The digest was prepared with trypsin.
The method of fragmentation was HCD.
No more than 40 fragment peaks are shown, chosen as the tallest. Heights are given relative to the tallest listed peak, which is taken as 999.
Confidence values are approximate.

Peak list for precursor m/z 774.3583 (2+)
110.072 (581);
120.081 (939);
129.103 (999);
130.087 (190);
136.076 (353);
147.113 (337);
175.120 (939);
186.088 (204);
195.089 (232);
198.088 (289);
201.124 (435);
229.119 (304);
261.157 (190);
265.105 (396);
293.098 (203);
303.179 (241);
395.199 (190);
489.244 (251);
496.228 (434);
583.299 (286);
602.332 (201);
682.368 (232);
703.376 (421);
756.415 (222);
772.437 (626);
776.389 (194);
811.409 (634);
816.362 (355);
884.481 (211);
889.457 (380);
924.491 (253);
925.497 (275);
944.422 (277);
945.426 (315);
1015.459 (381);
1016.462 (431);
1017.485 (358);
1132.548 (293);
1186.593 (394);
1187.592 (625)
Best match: ASGAEDQWTLAENR [90%]
Theoretical neutral mass: 1546.7012 Da
Error: +0.5 ppm
Matched intensity: 18%
Peptide ends: one end was not made by the enzyme
Peak assignments: y1 +R 175.120, y4 +AEN 489.244, y5 +L 602.332, y6 +T 703.376, y7 +W 889.457, y9 +DQ 1132.548, b3-H2O 198.088